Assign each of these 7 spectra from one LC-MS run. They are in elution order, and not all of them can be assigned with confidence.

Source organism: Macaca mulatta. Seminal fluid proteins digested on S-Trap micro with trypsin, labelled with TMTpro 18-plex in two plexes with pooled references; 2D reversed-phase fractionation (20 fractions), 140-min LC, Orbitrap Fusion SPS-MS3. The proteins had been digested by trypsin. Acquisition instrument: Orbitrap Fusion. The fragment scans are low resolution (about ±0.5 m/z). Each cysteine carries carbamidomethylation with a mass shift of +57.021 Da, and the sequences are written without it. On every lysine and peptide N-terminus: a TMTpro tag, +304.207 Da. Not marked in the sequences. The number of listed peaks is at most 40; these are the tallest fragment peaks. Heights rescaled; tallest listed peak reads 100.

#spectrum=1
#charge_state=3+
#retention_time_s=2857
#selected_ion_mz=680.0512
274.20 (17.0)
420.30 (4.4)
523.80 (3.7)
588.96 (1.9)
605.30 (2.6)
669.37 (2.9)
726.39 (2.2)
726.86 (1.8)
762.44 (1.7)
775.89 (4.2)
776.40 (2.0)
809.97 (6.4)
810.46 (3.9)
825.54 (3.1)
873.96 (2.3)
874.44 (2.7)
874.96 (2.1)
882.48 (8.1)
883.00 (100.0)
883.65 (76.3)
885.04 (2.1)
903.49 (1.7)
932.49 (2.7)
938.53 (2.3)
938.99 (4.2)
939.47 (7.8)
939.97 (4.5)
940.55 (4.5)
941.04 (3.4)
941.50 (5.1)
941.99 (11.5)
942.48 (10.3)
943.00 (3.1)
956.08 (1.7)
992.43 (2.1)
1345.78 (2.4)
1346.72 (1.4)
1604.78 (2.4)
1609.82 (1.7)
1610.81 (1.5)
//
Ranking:
* N(+0.98)KGHYQNVVDVR [0.99]
Assignments:
- 274.20: y2
- 420.30: b1
- 523.80: b4²⁺
- 605.30: b5²⁺
- 669.37: b6²⁺
- 726.39: b7²⁺
- 775.89: b8²⁺
- 809.97: y11²⁺
- 825.54: b9²⁺
- 873.96: b10-H2O²⁺
- 883.00: b10²⁺
- 932.49: b11²⁺
- 992.43: y8

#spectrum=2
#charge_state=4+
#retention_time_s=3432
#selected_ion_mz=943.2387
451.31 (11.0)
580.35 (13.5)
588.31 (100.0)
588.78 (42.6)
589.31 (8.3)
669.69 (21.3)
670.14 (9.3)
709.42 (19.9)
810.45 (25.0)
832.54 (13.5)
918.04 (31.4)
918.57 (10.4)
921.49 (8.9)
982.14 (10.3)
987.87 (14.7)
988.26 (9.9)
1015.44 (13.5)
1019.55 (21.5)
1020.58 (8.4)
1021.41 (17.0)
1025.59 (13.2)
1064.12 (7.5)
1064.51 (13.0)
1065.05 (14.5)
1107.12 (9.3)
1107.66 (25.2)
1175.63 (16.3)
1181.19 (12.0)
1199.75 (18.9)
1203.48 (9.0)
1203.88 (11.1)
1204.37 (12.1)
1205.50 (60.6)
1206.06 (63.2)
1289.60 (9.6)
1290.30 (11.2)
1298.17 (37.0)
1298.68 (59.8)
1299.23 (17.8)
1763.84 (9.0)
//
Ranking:
* RLHYGEN(+0.98)GVQKDVSQSSSYSQTEEK [0.85]
Assignments:
- 451.31: y1
- 580.35: y2
- 588.31: b7²⁺
- 669.69: b12³⁺
- 709.42: y3
- 810.45: y4
- 921.49: y5-NH3
- 987.87: b21³⁺
- 1021.41: b22³⁺
- 1025.59: y6
- 1064.51: b23³⁺
- 1175.63: b7
- 1298.17: y18²⁺
- 1763.84: y13

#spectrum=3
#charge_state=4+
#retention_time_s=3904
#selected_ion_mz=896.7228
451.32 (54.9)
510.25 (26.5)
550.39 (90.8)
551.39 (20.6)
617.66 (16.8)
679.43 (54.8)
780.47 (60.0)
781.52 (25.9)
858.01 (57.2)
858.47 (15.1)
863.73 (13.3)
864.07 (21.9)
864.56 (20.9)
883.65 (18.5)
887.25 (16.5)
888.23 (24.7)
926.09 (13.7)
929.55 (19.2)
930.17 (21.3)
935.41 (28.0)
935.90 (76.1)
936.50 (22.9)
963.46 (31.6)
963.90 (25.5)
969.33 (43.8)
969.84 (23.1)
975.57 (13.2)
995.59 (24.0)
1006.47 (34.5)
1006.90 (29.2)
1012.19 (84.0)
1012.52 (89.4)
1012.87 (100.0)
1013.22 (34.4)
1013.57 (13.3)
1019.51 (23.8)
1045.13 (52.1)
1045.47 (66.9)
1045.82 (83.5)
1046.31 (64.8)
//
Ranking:
* LHYGEN(+0.98)GVQKDVSQSSSYSQTEVK [0.75]
Assignments:
- 451.32: y1
- 510.25: b6²⁺
- 550.39: y2
- 551.39: y2 isotope
- 679.43: y3
- 780.47: y4
- 781.52: y4 isotope
- 864.07: b18³⁺
- 926.09: b11²⁺
- 969.33: b21³⁺
- 975.57: b12²⁺
- 995.59: y6
- 1012.52: b22³⁺
- 1019.51: b6
- 1045.47: b23³⁺

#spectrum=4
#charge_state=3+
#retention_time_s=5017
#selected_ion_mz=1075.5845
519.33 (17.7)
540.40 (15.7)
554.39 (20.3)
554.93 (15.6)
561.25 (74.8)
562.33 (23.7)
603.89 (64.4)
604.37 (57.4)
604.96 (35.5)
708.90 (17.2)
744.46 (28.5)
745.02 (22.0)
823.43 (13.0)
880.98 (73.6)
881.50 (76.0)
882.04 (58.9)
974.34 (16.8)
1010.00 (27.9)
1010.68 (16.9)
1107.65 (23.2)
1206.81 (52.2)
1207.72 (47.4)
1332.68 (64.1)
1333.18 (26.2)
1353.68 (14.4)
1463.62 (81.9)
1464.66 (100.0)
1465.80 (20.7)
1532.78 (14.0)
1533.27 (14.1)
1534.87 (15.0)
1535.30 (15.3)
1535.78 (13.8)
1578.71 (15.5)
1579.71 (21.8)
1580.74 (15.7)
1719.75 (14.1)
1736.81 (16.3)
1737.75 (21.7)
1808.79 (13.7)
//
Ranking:
* VDKGVVPLAGTDGETTTQGLDGLSER selected as M+1 [0.65]
* VDKGVVPLAGTDGETTTQ(+0.98)GLDGLSER [0.20]
Assignments for the first candidate:
- 519.33: b2
- 554.39: b5²⁺
- 561.25: y5
- 562.33: y5 isotope
- 603.89: b6²⁺
- 708.90: b8²⁺
- 744.46: b9²⁺
- 823.43: b11²⁺
- 881.50: b12²⁺
- 974.34: y9 or b14²⁺
- 1107.65: b5
- 1206.81: b6
- 1207.72: b6 isotope
- 1332.68: b21²⁺
- 1353.68: y24²⁺
- 1463.62: y14
- 1578.71: y15
- 1719.75: y17-NH3
- 1736.81: y17
- 1737.75: y17 isotope

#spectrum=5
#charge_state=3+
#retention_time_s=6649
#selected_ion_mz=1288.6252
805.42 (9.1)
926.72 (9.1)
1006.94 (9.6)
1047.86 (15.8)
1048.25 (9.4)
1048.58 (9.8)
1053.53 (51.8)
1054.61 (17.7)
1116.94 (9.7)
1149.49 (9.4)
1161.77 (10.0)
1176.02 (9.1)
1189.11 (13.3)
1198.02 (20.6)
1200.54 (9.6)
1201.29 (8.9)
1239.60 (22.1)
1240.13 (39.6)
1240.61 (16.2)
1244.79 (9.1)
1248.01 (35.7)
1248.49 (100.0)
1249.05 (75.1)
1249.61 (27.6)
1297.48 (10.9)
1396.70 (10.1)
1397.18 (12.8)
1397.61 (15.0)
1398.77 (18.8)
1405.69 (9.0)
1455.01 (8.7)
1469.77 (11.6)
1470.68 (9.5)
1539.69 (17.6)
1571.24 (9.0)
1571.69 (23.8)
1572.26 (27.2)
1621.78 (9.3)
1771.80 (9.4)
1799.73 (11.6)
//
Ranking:
* DFM(+15.99)IQGGDITAGDGTGGVSIYGETFPDENFK selected as M+1 [0.80]
Assignments:
- 1006.94: b18²⁺
- 1053.53: y6
- 1054.61: y6 isotope
- 1198.02: y20²⁺
- 1200.54: y7
- 1297.48: b9
- 1396.70: b25-H2O²⁺
- 1397.61: y24²⁺
- 1398.77: b10
- 1405.69: b25²⁺
- 1455.01: y26²⁺
- 1469.77: b11
- 1470.68: b11 isotope
- 1799.73: b15

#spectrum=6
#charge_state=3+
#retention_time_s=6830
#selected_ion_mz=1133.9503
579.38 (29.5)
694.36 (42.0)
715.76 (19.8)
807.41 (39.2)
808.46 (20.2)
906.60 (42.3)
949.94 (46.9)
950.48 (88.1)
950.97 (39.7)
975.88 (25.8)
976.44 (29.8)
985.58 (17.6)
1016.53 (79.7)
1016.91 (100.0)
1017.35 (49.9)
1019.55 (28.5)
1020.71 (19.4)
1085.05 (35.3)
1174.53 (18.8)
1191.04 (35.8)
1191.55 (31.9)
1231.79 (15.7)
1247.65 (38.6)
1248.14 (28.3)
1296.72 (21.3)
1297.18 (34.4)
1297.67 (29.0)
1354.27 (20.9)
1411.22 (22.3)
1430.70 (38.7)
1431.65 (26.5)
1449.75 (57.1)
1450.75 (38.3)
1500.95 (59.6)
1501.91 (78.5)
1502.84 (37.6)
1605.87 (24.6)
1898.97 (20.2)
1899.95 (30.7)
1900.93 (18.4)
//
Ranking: no peptide assigned

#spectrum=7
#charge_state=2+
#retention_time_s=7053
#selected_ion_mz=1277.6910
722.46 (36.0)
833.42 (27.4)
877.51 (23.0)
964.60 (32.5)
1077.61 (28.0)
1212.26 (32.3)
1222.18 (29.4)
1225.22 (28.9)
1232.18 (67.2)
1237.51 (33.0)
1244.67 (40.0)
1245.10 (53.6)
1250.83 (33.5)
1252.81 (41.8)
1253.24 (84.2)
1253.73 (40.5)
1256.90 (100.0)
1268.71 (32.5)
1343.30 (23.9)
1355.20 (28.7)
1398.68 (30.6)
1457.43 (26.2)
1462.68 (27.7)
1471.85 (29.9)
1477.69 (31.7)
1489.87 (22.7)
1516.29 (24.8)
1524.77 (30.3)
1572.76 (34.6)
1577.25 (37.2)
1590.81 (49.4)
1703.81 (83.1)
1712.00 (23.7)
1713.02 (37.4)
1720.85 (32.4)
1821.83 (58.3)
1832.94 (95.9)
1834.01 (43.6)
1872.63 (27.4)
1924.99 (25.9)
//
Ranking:
* LPDNVTFEEGALIEPLSVGIH [0.85]
Assignments:
- 722.46: y7
- 833.42: y8-H2O
- 964.60: y9
- 1077.61: y10
- 1268.71: precursor-H2O²⁺
- 1477.69: b11
- 1572.76: b12-H2O
- 1590.81: b12
- 1703.81: b13
- 1712.00: y16
- 1832.94: b14
- 1834.01: b14 isotope
- 1924.99: y18